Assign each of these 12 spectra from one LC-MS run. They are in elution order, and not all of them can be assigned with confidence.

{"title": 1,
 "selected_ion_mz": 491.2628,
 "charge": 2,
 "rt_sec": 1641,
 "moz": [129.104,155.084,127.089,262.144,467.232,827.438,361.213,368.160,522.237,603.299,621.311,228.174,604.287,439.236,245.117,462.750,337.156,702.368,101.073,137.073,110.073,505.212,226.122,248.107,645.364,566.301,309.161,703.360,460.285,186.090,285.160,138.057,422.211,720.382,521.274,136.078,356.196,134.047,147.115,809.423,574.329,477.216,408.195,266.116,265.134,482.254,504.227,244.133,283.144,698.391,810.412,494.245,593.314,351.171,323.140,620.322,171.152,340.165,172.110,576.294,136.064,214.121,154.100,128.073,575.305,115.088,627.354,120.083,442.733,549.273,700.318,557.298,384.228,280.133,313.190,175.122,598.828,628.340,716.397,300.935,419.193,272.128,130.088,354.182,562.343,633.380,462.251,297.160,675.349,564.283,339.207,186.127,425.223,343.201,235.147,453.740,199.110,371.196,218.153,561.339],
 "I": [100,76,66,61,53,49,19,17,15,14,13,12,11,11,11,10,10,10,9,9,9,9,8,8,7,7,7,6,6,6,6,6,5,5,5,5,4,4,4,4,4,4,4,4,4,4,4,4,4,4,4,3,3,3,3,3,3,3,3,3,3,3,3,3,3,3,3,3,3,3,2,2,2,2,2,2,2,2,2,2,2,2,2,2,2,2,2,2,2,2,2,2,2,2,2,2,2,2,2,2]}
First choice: GPQ[-17.0265]AANVVKD
Confidence in the match: fair
Alternative assignments: n/a
Peak labels: 127.089: a2, 134.047: y1, 137.073: b2-H2O, 155.084: b2, 186.090: internal-AN, 186.127: internal-NV-CO, 214.121: internal-NV, 228.174: internal-VK, 244.133: y2-H2O, 245.117: y2-NH3, 248.107: b3-H2O, 262.144: y2, 266.116: b3, 280.133: internal-PQ[-17.0265]A, 285.160: internal-ANV, 309.161: a4, 313.190: internal-NVV, 337.156: b4, 343.201: y3-H2O, 351.171: internal-PQ[-17.0265]AA, 356.196: internal-AANV, 361.213: y3, 368.160: internal-Q[-17.0265]AAN, 384.228: internal-ANVV, 408.195: b5, 453.740: y9-H2O(2+), 460.285: y4, 462.750: y9(2+), 482.254: parent-H2O(2+), 494.245: a6, 504.227: b6-H2O, 505.212: b6-NH3, 522.237: b6, 557.298: y5-NH3, 564.283: internal-PQ[-17.0265]AANV, 574.329: y5, 593.314: a7, 603.299: b7-H2O, 604.287: b7-NH3, 621.311: b7, 627.354: y6-H2O, 628.340: y6-NH3, 645.364: y6, 698.391: y7-H2O, 702.368: b8-H2O, 720.382: b8, 809.423: y8-H2O, 810.412: y8-NH3, 827.438: y8

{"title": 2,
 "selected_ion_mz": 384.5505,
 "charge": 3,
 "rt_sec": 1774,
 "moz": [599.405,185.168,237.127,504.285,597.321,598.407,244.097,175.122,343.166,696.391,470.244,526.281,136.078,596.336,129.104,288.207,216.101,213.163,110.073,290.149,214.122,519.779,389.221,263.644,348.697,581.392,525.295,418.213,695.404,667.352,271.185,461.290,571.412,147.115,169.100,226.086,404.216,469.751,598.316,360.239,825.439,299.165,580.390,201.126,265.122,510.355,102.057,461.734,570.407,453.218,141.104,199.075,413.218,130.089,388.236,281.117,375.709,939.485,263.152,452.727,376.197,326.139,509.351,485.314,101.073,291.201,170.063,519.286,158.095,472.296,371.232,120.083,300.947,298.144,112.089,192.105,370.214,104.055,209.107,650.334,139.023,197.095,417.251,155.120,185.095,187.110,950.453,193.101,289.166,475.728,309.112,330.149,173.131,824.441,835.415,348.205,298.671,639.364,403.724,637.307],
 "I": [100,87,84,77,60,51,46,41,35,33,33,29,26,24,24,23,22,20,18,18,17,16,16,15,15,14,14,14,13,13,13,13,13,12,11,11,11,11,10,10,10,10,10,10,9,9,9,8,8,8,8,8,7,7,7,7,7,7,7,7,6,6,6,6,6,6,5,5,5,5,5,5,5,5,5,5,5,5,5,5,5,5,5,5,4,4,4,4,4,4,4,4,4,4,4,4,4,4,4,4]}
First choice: IVNEVAHVN[+0.9840]R
Confidence in the match: firm
Alternative assignments: n/a
Modified residues: deamidation on N9
Protein's organism: Brochothrix thermosphacta
Peak labels: 102.057: immonium E, 110.073: immonium H, 112.089: immonium R-NH3, 158.095: y1-NH3, 175.122: y1, 185.168: a2, 213.163: b2, 263.644: y4(2+), 290.149: y2, 299.165: y5(2+), 343.166: internal-VNE, 348.697: y6(2+), 389.221: y3, 404.216: y7-H2O(2+), 413.218: y7(2+), 461.734: y8-NH3(2+), 470.244: y8(2+), 519.779: y9(2+), 526.281: y4, 597.321: y5, 696.391: y6, 825.439: y7, 939.485: y8

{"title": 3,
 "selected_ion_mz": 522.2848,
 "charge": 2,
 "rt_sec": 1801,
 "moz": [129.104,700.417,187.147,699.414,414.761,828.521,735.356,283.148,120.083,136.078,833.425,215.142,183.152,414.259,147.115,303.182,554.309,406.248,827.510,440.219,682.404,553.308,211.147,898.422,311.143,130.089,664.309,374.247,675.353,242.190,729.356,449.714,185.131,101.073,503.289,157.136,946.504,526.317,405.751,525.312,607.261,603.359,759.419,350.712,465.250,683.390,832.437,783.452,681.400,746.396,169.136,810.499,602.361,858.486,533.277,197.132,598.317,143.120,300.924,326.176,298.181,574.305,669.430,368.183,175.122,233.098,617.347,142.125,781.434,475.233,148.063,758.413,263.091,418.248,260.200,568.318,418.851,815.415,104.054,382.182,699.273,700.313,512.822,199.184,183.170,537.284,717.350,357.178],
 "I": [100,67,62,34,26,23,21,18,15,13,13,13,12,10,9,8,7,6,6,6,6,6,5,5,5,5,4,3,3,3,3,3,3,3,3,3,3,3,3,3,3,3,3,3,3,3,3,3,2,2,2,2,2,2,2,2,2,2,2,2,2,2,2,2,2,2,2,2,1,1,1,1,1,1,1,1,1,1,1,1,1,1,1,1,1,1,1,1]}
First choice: PLSATVGDQR
Confidence in the match: good
Alternative assignments: n/a
Modified residues: none
Protein's organism: Brochothrix thermosphacta
Peak labels: 101.073: immonium Q, 175.122: y1, 183.152: a2, 211.147: b2, 298.181: b3, 303.182: y2, 465.250: y9-NH3(2+), 475.233: y4, 574.305: y5, 675.353: y6, 746.396: y7, 815.415: y8-H2O, 833.425: y8, 946.504: y9

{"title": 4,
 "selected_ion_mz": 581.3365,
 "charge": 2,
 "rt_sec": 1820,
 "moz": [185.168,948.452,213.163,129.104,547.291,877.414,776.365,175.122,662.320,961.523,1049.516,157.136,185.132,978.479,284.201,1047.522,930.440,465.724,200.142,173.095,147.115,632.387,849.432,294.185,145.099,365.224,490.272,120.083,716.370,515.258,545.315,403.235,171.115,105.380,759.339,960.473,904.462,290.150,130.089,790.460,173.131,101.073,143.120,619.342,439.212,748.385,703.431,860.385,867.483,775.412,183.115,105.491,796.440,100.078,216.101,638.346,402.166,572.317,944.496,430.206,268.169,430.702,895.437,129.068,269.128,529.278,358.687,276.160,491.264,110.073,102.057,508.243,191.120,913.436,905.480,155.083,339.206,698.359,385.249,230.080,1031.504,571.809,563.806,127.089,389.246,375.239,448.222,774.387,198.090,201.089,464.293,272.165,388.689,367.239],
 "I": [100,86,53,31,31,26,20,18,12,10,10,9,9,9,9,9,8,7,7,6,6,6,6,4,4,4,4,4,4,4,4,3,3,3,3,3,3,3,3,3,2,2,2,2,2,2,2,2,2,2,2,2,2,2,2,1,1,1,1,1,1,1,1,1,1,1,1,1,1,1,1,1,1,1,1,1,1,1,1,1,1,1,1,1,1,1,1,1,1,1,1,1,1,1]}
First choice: AKGNSAPAVAFK as its M+1 isotope
Confidence in the match: good
Alternative assignments: n/a
Modified residues: none
Protein's organism: Brochothrix thermosphacta
Peak labels: 120.083: immonium F, 129.104: y1-H2O, 130.089: y1-NH3, 147.115: y1, 183.115: b2-NH3, 200.142: b2, 294.185: y2, 365.224: y3, 464.293: y4, 529.278: b6, 545.315: y11(2+), 572.317: parent-NH3(2+), 632.387: y6, 703.431: y7, 790.460: y8, 796.440: b9, 867.483: b10, 944.496: y10-NH3, 961.523: y10

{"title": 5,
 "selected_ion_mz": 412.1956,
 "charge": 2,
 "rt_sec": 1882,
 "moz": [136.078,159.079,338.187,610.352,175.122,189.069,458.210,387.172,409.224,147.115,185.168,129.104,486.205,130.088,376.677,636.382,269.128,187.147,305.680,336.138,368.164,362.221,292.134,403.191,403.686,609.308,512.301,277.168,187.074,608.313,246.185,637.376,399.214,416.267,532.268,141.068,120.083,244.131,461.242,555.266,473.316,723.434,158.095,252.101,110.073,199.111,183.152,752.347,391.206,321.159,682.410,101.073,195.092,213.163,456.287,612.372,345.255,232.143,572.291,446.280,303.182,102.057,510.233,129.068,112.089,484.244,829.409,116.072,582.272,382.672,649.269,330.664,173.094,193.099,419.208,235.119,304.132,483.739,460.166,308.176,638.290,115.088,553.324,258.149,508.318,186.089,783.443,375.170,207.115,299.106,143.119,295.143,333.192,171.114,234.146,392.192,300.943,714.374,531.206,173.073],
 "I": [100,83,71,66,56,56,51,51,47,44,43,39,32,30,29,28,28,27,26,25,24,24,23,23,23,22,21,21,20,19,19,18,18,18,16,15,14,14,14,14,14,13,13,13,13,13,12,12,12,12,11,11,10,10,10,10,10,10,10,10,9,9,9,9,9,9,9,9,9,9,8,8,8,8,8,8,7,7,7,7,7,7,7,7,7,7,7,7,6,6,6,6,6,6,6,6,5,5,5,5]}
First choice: ATE[-18.0106]MAYR
Confidence in the match: fair
Alternative assignments: AT[-18.0106]EMAYR (speculative)
Too few site-determining ions to place the modification firmly.
Protein's organism: Brochothrix thermosphacta
Peak labels for the first candidate: 112.089: immonium R-NH3, 136.078: immonium Y, 158.095: y1-NH3, 173.094: b2, 175.122: y1, 321.159: y2-NH3, 338.187: y2, 368.164: y6-NH3(2+), 376.677: y6(2+), 392.192: y3-NH3, 403.191: parent-H2O(2+), 403.686: parent-NH3(2+), 409.224: y3, 458.210: a5, 486.205: b5, 649.269: b6, 752.347: y6

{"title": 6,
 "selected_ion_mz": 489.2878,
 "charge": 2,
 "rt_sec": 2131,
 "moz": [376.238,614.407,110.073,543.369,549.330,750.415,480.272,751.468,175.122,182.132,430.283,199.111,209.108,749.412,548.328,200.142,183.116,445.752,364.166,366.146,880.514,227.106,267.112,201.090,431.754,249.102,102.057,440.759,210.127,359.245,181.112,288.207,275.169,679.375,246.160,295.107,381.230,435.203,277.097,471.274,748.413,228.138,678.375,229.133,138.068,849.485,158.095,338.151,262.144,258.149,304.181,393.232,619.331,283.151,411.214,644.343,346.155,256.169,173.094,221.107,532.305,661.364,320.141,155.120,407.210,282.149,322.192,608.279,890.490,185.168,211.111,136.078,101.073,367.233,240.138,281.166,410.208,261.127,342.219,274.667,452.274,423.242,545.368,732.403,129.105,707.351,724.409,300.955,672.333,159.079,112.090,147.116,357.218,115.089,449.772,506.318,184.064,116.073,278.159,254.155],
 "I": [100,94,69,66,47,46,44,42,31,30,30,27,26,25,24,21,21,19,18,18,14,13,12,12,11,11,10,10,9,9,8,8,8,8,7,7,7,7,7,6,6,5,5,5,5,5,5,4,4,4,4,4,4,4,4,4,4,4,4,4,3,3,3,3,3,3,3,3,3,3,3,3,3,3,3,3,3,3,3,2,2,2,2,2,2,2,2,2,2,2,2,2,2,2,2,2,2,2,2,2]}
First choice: PEHALAIAR
Confidence in the match: firm
Alternative assignments: n/a
Modified residues: none
Protein's organism: Brochothrix thermosphacta
Peak labels: 102.057: immonium E, 110.073: immonium H, 112.090: immonium R-NH3, 158.095: y1-NH3, 175.122: y1, 181.112: internal-HA-CO, 199.111: a2, 209.108: internal-HA, 227.106: b2, 229.133: y2-NH3, 246.160: y2, 249.102: internal-EH-H2O, 256.169: internal-ALA, 267.112: internal-EH, 320.141: internal-EHA-H2O, 322.192: internal-HAL, 338.151: internal-EHA, 342.219: y3-NH3, 346.155: b3-H2O, 359.245: y3, 364.166: b3, 376.238: y7(2+), 393.232: internal-HALA, 407.210: a4, 430.283: y4, 431.754: y8-H2O(2+), 435.203: b4, 440.759: y8(2+), 543.369: y5, 614.407: y6, 619.331: b6, 751.468: y7, 880.514: y8

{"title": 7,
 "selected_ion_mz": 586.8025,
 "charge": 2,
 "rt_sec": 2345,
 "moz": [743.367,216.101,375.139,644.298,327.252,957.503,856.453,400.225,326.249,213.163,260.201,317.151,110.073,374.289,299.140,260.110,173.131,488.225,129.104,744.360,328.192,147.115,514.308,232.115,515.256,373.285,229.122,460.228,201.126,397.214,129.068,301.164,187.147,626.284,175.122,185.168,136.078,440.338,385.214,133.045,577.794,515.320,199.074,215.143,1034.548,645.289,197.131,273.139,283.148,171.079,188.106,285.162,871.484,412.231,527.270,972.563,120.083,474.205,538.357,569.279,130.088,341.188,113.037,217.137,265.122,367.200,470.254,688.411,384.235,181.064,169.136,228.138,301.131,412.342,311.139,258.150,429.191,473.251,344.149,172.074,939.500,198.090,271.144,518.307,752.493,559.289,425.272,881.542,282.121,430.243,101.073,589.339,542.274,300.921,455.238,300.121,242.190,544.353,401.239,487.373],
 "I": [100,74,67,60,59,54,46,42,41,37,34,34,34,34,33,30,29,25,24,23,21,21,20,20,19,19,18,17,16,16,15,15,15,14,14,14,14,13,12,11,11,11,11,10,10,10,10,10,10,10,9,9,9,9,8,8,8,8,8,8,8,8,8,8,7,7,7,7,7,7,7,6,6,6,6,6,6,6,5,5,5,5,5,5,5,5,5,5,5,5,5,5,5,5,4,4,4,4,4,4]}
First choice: TNTLVEDVN[-17.0265]GK
Confidence in the match: fair
Alternative assignments: n/a
Peak labels: 129.104: y1-H2O, 130.088: y1-NH3, 147.115: y1, 188.106: a2, 198.090: b2-H2O, 199.074: b2-NH3, 216.101: b2, 299.140: b3-H2O, 300.121: b3-NH3, 317.151: b3, 344.149: internal-VED, 400.225: y4, 470.254: y9-H2O(2+), 515.256: y5, 527.270: y10-H2O(2+), 577.794: parent-H2O(2+), 626.284: y6-H2O, 644.298: y6, 743.367: y7, 856.453: y8, 939.500: y9-H2O, 957.503: y9

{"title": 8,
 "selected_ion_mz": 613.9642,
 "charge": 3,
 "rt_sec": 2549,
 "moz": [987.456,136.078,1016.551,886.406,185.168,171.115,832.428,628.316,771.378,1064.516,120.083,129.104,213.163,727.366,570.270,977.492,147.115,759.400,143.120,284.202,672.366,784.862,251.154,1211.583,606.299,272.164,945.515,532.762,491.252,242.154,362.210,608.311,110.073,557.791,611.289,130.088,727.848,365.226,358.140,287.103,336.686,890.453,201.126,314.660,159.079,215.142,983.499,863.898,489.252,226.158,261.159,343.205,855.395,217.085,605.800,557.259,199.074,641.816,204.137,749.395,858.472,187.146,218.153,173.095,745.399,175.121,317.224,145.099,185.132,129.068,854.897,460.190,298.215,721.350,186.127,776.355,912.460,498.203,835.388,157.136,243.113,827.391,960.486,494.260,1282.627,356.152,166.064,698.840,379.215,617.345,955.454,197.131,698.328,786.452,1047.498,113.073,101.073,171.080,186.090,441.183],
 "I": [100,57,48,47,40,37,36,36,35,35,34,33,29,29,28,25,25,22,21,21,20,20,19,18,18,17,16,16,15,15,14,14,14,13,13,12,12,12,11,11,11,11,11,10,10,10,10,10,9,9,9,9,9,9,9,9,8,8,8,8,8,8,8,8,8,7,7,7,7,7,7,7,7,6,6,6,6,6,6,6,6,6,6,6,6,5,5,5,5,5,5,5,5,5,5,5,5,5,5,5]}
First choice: LGTN[+0.9840]GNAFSSYVHETNK
Confidence in the match: fair
Alternative assignments: LGTNGN[+0.9840]AFSSYVHETNK (speculative)
Too few site-determining ions to place the modification firmly.
Protein's organism: Brochothrix thermosphacta
Peak labels for the first candidate: 110.073: immonium H, 120.083: immonium F, 129.104: y1-H2O, 130.088: y1-NH3, 136.078: immonium Y, 143.120: a2, 147.115: y1, 171.115: b2, 173.095: y3-NH3(2+), 243.113: internal-GNA, 261.159: y2, 272.164: b3, 287.103: internal-N[+0.9840]GN, 314.660: y5(2+), 358.140: internal-N[+0.9840]GNA, 362.210: y3, 491.252: y4, 532.762: y9(2+), 557.259: y15(3+), 606.299: y10(2+), 611.289: b7-H2O, 628.316: y5, 641.816: y11(2+), 698.840: y12(2+), 784.862: y14(2+), 835.388: y15(2+), 854.897: y16-H2O(2+), 855.395: y16-NH3(2+), 863.898: y16(2+), 890.453: y7, 977.492: y8, 1047.498: y9-NH3, 1064.516: y9, 1211.583: y10, 1282.627: y11

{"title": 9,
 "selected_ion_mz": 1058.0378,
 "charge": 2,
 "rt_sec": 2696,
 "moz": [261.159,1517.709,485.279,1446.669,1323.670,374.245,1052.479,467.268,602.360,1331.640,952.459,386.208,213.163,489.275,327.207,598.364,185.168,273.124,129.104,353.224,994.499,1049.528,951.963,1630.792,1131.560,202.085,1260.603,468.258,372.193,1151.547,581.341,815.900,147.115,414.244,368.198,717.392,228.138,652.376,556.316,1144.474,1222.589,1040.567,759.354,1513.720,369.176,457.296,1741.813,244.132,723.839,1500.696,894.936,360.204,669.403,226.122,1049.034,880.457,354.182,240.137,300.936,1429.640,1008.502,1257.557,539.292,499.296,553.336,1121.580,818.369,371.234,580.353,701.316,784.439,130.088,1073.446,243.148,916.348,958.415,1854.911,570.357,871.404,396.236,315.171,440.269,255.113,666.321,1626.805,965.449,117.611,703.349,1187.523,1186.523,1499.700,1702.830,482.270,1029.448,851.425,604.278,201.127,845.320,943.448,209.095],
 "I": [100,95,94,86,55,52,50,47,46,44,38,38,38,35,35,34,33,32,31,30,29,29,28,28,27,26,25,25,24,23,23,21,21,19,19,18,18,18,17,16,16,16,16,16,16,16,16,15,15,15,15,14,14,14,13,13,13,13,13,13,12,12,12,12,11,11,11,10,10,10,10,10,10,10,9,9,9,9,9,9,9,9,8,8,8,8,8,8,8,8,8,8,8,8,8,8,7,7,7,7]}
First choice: VLNSAIAN[+0.9840]AEHNYDLDINK
Confidence in the match: firm
Alternative assignments: n/a
Modified residues: deamidation on N8
Protein's organism: Brochothrix thermosphacta
Peak labels: 129.104: y1-H2O, 130.088: y1-NH3, 147.115: y1, 185.168: a2, 202.085: internal-NS, 213.163: b2, 228.138: internal-LN, 243.148: y2-H2O, 244.132: y2-NH3, 255.113: internal-NSA-H2O, 261.159: y2, 273.124: internal-NSA, 315.171: internal-LNS, 327.207: b3, 374.245: y3, 386.208: internal-LNSA, 414.244: b4, 467.268: b5-H2O, 485.279: b5, 489.275: y4, 580.353: b6-H2O, 581.341: b6-NH3, 598.364: b6, 602.360: y5, 652.376: b7-NH3, 666.321: y11(2+), 669.403: b7, 717.392: y6, 723.839: y12(2+), 759.354: y13(2+), 815.900: y14(2+), 851.425: y15(2+), 880.457: y7, 894.936: y16(2+), 943.448: y17-NH3(2+), 951.963: y17(2+), 952.459: y17(2+) M+1, 994.499: y8, 1008.502: y18(2+), 1049.034: parent-H2O(2+), 1049.528: parent-NH3(2+), 1121.580: b11, 1131.560: y9, 1260.603: y10, 1331.640: y11, 1429.640: y12-NH3, 1446.669: y12, 1499.700: y13-H2O, 1513.720: b14, 1517.709: y13, 1626.805: b15, 1630.792: y14, 1741.813: b16, 1854.911: b17

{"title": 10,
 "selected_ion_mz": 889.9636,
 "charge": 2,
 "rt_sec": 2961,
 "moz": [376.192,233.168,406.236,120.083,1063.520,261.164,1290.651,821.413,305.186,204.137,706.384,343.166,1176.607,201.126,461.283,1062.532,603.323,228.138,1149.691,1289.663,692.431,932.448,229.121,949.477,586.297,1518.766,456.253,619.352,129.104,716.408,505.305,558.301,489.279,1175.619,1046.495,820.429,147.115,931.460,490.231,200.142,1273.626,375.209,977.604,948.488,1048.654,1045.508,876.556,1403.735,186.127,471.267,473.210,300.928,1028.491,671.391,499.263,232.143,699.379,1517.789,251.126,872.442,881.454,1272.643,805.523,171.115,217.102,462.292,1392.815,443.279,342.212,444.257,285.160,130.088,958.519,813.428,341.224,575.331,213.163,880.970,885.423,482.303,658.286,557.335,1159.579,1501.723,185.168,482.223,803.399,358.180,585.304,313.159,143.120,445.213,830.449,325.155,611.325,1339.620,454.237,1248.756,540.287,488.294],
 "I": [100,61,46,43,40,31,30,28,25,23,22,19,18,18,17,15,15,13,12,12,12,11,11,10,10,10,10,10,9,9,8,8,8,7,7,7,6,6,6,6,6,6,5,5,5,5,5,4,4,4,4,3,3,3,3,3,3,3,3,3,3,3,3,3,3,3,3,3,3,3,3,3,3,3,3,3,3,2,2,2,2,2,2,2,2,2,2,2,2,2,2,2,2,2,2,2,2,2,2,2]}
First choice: FIDINLNQN[+0.9840]SNVTTGK
Confidence in the match: firm
Alternative assignments: n/a
Modified residues: deamidation on N9
Protein's organism: Brochothrix thermosphacta
Peak labels: 120.083: immonium F, 129.104: y1-H2O, 130.088: y1-NH3, 147.115: y1, 186.127: y2-H2O, 200.142: internal-IN-CO, 201.126: internal-VT, 204.137: y2, 228.138: internal-IN, 229.121: internal-ID, 233.168: a2, 261.164: b2, 305.186: y3, 341.224: internal-INL, 343.166: internal-DIN, 358.180: b3-H2O, 376.192: b3, 406.236: y4, 456.253: internal-IDIN, 461.283: a4, 471.267: b4-H2O, 489.279: b4, 505.305: y5, 575.331: a5, 586.297: b5-NH3, 603.323: b5, 619.352: y6, 699.379: b6-NH3, 706.384: y7, 716.408: b6, 803.399: y8-H2O, 813.428: b7-NH3, 821.413: y8, 830.449: b7, 881.454: parent-NH3(2+), 931.460: y9-H2O, 932.448: y9-NH3, 949.477: y9, 958.519: b8, 1045.508: y10-H2O, 1046.495: y10-NH3, 1063.520: y10, 1159.579: y11-NH3, 1176.607: y11, 1272.643: y12-H2O, 1273.626: y12-NH3, 1290.651: y12, 1403.735: y13, 1501.723: y14-NH3, 1518.766: y14

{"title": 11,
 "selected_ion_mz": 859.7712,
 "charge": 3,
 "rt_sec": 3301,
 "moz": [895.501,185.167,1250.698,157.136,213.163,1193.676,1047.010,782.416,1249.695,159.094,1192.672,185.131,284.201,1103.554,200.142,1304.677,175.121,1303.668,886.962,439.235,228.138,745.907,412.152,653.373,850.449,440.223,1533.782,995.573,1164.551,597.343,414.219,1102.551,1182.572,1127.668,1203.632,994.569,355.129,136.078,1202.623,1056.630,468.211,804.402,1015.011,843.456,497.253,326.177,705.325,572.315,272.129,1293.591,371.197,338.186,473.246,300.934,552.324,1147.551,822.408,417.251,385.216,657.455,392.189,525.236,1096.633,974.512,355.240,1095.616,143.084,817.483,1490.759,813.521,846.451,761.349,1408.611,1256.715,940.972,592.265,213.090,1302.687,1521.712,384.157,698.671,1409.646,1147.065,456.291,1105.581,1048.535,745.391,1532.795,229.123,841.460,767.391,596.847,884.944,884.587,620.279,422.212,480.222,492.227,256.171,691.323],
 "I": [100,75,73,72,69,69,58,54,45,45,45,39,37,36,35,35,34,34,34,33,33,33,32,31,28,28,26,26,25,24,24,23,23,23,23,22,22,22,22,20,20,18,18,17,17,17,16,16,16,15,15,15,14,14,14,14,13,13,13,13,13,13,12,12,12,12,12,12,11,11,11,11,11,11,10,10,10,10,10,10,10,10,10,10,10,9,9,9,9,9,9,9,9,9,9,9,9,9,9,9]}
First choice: VLAAEPDLFVLDEPTTGM[+15.9949]DKENR as its M+1 isotope
Confidence in the match: good
Alternative assignments: n/a
Modified residues: oxidation on M18
Peak labels: 175.121: y1, 185.167: a2, 213.163: b2, 284.201: b3, 355.240: b4, 940.972: y16(2+), 1015.011: y18-CH4SO(2+), 1047.010: y18(2+), 1164.551: y10, 1182.572: y21(2+), 1293.591: y11, 1408.611: y12, 1521.712: y13

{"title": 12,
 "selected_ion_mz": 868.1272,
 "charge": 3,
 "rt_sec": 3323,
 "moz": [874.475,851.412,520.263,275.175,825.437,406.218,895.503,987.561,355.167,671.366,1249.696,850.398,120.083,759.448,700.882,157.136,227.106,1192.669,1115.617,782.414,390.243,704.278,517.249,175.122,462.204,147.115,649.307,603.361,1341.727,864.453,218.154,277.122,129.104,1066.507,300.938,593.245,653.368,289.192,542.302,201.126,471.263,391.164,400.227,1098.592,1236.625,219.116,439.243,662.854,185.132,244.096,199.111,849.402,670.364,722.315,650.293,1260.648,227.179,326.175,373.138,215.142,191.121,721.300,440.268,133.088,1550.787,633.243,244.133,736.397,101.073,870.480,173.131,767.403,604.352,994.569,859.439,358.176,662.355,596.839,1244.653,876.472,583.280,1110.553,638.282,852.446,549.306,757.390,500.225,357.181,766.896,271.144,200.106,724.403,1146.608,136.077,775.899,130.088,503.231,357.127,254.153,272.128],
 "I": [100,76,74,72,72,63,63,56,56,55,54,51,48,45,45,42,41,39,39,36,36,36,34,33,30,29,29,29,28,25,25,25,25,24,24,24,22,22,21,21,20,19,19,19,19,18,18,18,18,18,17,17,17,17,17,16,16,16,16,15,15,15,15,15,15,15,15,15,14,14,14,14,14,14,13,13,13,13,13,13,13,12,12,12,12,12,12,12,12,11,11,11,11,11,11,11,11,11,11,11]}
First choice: LSAQAAQSLFENPEQIDGVNVTAAK as its M+1 isotope
Confidence in the match: firm
Alternative assignments: n/a
Modified residues: none
Protein's organism: Brochothrix thermosphacta
Peak labels: 101.073: immonium Q, 120.083: immonium F, 129.104: y1-H2O, 130.088: y1-NH3, 147.115: y1, 173.131: a2, 201.126: b2, 218.154: y2, 244.133: internal-TAA, 254.153: b3-H2O, 271.144: internal-AQA, 272.128: internal-DGV, 289.192: y3, 355.167: internal-PEQ, 357.181: internal-QID, 358.176: internal-SAQA, 390.243: y4, 400.227: b4, 471.263: b5, 542.302: b6, 549.306: y11-H2O(2+), 583.280: internal-PEQID, 603.361: y6, 662.355: y13-H2O(2+), 662.854: y13-NH3(2+), 670.364: b7, 671.366: y13(2+), 757.390: b8, 759.448: y8, 870.480: b9, 874.475: y9, 987.561: y10, 1098.592: y11-NH3, 1115.617: y11, 1146.608: b11, 1260.648: b12, 1341.727: y13

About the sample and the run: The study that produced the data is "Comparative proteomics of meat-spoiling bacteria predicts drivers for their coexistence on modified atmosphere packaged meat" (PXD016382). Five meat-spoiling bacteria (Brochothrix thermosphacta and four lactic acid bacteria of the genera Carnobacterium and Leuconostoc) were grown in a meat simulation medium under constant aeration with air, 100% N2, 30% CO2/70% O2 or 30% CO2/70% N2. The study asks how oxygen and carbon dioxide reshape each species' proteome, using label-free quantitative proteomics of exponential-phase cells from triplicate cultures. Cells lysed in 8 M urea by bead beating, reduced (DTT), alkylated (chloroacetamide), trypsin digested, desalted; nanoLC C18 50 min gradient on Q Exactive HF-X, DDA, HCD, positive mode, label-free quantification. Experimental condition: material: bacterial cells; medium: meat simulation medium; time: exponential growth phase. Proteolysis was carried out with trypsin. MS/MS on Q Exactive HF-X, fragmentation by HCD.